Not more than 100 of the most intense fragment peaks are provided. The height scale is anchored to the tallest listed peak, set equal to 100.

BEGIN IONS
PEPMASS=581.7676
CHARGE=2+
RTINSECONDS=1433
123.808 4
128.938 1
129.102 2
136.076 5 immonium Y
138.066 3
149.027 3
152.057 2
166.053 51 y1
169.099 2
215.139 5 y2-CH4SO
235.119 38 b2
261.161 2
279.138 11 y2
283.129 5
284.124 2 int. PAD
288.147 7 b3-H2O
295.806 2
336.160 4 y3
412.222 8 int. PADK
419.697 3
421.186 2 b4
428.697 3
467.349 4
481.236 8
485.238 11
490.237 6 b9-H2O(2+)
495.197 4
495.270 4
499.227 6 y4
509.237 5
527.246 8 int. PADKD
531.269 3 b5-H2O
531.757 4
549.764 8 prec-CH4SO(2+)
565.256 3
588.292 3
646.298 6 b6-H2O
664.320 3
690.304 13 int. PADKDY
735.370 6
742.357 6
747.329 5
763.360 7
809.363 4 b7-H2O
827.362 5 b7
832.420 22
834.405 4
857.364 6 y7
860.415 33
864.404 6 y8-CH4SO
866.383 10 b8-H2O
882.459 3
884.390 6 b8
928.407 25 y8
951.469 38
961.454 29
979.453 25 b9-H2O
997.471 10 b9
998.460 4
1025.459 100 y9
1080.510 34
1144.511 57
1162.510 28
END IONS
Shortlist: {"HPADKDYGLM(+15.99)": "very strong"}
Modifications: oxidation on M10; Precursor mass error: +7.0 ppm; Cleavages seen: 8 of 9; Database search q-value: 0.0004; Protein: Protein phosphatase inhibitor 2 (PPP1R2, P41236); Protein positions: 57-66; Precursor neutral mass: 1161.521 Da

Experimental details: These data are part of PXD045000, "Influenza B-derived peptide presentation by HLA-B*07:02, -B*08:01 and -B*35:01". The sample material stems from Homo sapiens. Conditions of this sample: strain: C1R.B*35:01; material: B-lymphoblastoid cells; genotype: transfected with HLA-B*35:01; treatment: uninfected; extract: HLA class I peptides immunopurified with W6/32 antibody; fraction: pool 4. Undigested sample; no protease applied. The spectra were recorded on Q Exactive.